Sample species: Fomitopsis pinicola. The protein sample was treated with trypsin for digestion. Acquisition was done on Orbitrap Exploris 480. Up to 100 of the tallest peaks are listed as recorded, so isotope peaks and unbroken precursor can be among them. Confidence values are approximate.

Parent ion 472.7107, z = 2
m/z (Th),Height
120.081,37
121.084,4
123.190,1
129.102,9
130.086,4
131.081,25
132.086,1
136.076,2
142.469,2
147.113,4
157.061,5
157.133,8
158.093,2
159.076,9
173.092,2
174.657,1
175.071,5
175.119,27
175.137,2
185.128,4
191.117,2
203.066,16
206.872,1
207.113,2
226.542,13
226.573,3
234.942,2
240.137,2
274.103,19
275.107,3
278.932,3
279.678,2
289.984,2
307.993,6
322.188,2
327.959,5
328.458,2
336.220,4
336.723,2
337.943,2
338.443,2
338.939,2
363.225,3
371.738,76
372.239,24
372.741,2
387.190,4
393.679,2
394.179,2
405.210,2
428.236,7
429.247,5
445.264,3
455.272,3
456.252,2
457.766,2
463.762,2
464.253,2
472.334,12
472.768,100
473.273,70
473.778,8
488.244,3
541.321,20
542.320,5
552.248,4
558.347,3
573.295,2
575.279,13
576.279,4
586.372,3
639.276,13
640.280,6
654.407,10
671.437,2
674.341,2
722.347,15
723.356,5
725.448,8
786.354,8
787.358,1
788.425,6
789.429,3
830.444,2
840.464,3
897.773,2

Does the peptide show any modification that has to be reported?
Affirmative: oxidation on M5.

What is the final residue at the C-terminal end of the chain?
Arginine, R.

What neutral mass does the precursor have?
A neutral mass of 943.407 Da follows from (m/z − 1.00728) × 2.

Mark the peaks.
120.081 imm(F), 121.084 imm(F) iso1, 131.081 a2+, 132.086 a2+ iso1, 158.093 y1-NH3+, 159.076 b2+, 175.119 y1+, 393.679 y6++, 394.179 y6++ iso1, 405.210 y3+, 488.244 y4-CH4SO+, 552.248 y4+, 575.279 y5-CH4SO+, 576.279 y5-CH4SO+ iso1, 639.276 y5+, 640.280 y5+ iso1, 722.347 y6-CH4SO+, 723.356 y6-CH4SO+ iso1, 786.354 y6+, 787.358 y6+ iso1

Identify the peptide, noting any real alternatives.
SAFSM[Oxidation]TER
How sure: 99%